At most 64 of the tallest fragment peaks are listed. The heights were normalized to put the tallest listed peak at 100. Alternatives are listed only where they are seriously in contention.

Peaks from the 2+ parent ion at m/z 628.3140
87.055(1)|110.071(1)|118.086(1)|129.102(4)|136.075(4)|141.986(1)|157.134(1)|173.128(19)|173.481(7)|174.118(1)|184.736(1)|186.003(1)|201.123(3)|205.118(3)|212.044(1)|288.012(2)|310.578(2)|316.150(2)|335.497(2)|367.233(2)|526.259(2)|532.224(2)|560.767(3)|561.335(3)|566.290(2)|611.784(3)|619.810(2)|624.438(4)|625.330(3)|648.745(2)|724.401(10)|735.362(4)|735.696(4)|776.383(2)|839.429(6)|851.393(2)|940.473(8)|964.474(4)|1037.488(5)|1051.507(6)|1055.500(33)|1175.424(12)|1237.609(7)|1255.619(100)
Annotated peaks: 118.09 y1 +V; 205.12 y2 +S; 561.34 y5 +RIS; 724.40 y6 +Y; 839.43 y7 +D; 940.47 y8 +T; 1055.50 y9 +D; 201.12 b2 +SL; 316.15 b3 +D; 532.22 b5 +TD; 851.39 b7 +YR; 964.47 b8 +I; 1051.51 b9 +S; 526.26 b9(2+); 1037.49 y9-H2O; 560.77 b10-H2O(2+); 173.13 a2; 1255.62 prec; 136.08 Imm-Y
Shortlist:
* SLDTDYRISSV - 99%
Calculated mass: 1254.6092 Da; Bonds covered: 9 of 10; Residues whose order the peaks leave open: S1-L2

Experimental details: Origin (species): Homo sapiens. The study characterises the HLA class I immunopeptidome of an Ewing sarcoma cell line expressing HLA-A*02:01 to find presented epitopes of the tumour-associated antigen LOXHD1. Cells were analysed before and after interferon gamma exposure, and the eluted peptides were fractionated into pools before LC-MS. Conditions of this sample: run type: fraction series; strain: SK-N-MC expressing HLA-A*02:01; material: cells; health: Ewing sarcoma; treatment: untreated; extract: HLA class I peptides (bb7.2 immunoprecipitation); fraction: 8. Protease treatment was omitted before the peptides were measured. For these measurements the instrument was Orbitrap Fusion.